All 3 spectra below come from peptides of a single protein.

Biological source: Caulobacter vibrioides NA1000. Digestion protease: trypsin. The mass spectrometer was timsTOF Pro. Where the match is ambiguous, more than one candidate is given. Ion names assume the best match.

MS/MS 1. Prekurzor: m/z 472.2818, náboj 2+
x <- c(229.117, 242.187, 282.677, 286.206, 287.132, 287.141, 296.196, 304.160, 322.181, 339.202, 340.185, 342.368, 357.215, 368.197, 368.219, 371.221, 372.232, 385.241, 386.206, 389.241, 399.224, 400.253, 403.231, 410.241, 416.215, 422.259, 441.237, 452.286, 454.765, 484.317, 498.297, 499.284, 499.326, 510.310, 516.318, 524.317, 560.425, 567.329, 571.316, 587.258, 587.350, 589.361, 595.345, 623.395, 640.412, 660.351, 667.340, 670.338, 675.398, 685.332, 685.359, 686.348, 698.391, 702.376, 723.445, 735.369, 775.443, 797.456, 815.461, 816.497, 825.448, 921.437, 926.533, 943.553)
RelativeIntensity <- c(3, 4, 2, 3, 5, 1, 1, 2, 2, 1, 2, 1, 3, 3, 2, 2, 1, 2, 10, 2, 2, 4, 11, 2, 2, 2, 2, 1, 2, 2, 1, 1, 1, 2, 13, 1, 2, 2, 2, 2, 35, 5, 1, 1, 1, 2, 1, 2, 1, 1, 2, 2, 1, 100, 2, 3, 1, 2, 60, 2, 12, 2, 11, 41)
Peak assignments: 229.117 is int LD; 242.187 is b2; 287.132 is y2-NH3; 304.160 is y2; 339.202 is b3-H2O; 340.185 is b3-NH3; 357.215 is b3; 386.206 is y3-NH3; 399.224 is y7-H2O++; 403.231 is y3; 410.241 is b4-H2O; 498.297 is y4-H2O; 499.284 is y4-NH3; 516.318 is y4; 524.317 is b5-NH3; 587.350 is y5; 640.412 is b6; 685.359 is y6-NH3; 702.376 is y6; 797.456 is y7-H2O; 815.461 is y7
Interpretation: KLDAIVER
Est. probability: 99%
Also possible: none in contention

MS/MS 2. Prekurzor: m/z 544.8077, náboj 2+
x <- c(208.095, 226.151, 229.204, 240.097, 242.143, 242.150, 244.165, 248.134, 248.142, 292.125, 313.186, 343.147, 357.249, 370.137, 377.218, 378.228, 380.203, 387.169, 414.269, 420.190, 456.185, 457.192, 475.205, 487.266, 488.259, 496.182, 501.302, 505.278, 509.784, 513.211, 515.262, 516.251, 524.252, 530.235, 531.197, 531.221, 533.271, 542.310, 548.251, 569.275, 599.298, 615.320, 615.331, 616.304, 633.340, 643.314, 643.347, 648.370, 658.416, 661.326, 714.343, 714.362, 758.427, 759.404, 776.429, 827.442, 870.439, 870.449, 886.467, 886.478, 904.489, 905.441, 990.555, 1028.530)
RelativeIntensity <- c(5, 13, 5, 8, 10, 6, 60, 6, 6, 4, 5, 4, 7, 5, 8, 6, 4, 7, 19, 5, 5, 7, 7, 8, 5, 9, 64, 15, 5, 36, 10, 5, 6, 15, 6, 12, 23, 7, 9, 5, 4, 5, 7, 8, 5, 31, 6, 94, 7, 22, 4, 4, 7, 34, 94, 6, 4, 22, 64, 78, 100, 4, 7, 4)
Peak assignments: 242.150 is y5-H2O++; 244.165 is y2; 313.186 is b3; 357.249 is y3; 380.203 is y7-NH3++; 414.269 is y4; 420.190 is int QFSG; 501.302 is y5; 648.370 is y6; 714.362 is b7-H2O; 759.404 is y7-NH3; 776.429 is y7; 827.442 is b8-H2O; 886.478 is y8-H2O; 904.489 is y8
Interpretation: ALQQFSGLPK
Est. probability: 99%
Also possible: none in contention

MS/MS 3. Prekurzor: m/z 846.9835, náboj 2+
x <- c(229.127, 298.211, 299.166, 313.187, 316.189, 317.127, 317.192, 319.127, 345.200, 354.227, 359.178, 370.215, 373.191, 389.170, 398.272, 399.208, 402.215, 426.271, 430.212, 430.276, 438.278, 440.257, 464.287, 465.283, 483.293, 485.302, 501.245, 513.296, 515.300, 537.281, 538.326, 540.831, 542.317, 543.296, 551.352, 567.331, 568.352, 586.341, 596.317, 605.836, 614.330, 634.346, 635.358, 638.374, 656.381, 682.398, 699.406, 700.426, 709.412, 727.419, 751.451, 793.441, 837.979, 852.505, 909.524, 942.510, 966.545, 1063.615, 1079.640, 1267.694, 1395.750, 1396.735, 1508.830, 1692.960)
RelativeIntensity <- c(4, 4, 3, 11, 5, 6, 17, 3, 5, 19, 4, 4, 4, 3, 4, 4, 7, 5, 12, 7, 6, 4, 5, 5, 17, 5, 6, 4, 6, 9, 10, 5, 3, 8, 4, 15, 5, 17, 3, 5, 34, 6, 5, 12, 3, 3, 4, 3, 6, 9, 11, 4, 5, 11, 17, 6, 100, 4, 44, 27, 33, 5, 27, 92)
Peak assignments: 229.127 is y2-NH3; 298.211 is b3; 317.127 is int GAGM; 317.192 is y3; 373.191 is int AGMI; 398.272 is a5; 426.271 is b5; 430.276 is y4; 465.283 is b6-H2O; 483.293 is b6; 567.331 is y5; 586.341 is a7; 596.317 is b7-H2O; 605.836 is y12++; 614.330 is b7; 634.346 is y13++; 638.374 is y6; 709.412 is b8-H2O; 727.419 is b8; 751.451 is y7; 837.979 is precursor-H2O++; 852.505 is y8; 909.524 is y9; 942.510 is b11; 966.545 is y10; 1079.640 is y11; 1267.694 is y13; 1395.750 is y15; 1508.830 is y16; 1692.960 is precursor
Interpretation: ALIGAGMIGGTLAHIAAR
Est. probability: 99%
Also possible: none in contention

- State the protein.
  Malate dehydrogenase (mdh, B8GVT2).

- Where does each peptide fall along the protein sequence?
  ALIGAGMIGGTLAHIAAR (7-24), ALQQFSGLPK (129-138), KLDAIVER (207-214).

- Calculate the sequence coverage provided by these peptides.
  11%, that is 36 of 320 residues.